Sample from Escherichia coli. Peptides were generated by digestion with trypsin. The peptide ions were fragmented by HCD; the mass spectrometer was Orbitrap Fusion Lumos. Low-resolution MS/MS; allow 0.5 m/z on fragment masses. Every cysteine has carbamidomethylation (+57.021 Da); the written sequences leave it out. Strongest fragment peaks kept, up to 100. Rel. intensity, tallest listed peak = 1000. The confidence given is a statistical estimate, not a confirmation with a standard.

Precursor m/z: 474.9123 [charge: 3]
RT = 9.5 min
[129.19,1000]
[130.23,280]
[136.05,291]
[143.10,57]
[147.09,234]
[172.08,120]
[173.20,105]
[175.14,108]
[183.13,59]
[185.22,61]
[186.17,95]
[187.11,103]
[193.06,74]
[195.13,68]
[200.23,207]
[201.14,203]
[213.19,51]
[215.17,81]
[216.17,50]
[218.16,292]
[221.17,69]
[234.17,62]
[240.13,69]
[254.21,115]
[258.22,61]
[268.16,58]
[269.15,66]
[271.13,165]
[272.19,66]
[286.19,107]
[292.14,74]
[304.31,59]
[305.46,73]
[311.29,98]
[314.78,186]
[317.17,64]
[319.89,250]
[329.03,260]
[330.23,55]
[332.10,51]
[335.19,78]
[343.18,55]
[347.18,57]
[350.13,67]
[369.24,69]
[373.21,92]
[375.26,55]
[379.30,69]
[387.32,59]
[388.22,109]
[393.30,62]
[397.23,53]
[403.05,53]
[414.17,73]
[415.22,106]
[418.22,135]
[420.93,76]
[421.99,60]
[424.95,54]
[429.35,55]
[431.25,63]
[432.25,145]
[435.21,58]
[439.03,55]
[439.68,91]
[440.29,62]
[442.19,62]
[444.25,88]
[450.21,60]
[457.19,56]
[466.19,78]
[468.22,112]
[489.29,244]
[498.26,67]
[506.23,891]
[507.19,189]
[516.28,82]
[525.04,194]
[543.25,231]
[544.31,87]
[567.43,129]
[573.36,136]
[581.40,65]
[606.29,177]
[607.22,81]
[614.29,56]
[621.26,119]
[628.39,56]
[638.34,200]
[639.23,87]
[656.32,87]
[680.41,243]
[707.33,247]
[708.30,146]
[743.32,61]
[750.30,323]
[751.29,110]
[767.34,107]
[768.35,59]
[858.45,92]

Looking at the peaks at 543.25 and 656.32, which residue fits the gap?
That is a gap of 113.07, so it matches leucine or isoleucine (L/I) (residue mass 113.08).

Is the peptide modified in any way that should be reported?
Modifications to report: none.

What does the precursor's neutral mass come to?
Multiplying (m/z − 1.00728) by 3 gives a neutral mass of 1421.715 Da.

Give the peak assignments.
y1-H2O 129.19
y7-NH3 750.30
y2 218.16
imm(Y) 136.05
y6++ 319.89
y1 147.09
b4 543.25
y6 or b5-H2O 638.34
y4 418.22
y7-NH3 13C 751.29
y7 767.34
b2 286.19
b3 415.22
b5 656.32
b4 13C 544.31
b2-NH3 269.15
b6++ 393.30
a2 258.22
b2-H2O 268.16
y3 347.18

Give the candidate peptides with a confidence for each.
{"EREKLEGYAEAK": 0.99}